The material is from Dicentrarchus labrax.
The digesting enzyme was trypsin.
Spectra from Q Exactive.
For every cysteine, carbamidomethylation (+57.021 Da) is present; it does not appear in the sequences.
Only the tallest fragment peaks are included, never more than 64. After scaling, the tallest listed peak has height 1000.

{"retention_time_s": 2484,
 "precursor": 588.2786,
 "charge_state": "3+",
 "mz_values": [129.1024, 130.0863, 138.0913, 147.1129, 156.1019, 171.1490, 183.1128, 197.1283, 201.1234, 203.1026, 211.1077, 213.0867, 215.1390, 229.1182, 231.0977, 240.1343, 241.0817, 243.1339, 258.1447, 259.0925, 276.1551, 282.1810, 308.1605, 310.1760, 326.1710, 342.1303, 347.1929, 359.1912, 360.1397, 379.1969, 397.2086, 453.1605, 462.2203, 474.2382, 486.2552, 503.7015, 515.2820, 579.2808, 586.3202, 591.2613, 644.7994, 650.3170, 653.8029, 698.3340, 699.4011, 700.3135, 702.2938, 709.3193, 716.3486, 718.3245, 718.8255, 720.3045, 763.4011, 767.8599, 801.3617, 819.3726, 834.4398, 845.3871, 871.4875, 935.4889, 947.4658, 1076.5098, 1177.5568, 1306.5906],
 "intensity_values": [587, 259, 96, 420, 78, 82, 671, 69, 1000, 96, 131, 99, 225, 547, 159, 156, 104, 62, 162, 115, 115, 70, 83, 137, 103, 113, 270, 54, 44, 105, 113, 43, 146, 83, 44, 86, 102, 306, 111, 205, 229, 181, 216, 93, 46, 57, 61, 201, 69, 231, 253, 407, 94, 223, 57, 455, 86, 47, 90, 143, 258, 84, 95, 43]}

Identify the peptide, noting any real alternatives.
{"EVVEETEKVEEDAEK": 0.99}

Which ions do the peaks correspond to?
- 147.1129: y1
- 276.1551: y2
- 347.1929: y3
- 462.2203: y4
- 591.2613: y5
- 720.3045: y6
- 819.3726: y7
- 947.4658: y8
- 474.2382: y8 2+
- 1076.5098: y9
- 1177.5568: y10
- 1306.5906: y11
- 653.8029: y11 2+
- 718.3245: y12 2+
- 767.8599: y13 2+
- 229.1182: b2
- 129.1024: y1-H2O
- 130.0863: y1-NH3
- 258.1447: y2-H2O
- 702.2938: y6-H2O
- 801.3617: y7-H2O
- 644.7994: y11-H2O 2+
- 709.3193: y12-H2O 2+
- 211.1077: b2-H2O
- 310.1760: b3-H2O
- 700.3135: b12-NH3 2+
- 201.1234: a2
- 203.1026: int ET-CO
- 213.0867: int ET-H2O
- 231.0977: int ET
- 241.0817: int EE-H2O
- 259.0925: int EE
- 342.1303: int EET-H2O
- 359.1912: int TEK
- 360.1397: int EET
- 486.2552: int EKVE
- 718.8255: y12 2+ M+1

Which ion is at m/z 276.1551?
m/z 276.1551 is y2: the last 2 residues (EK), charge 1+.

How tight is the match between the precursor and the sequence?
The calculated m/z equals 588.2791; accordingly, the error equals -0.9 ppm.

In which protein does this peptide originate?
S100 calcium binding protein U (A0A8C4GSZ8), residues 294 to 308; it is shared, with other genes numbering 1.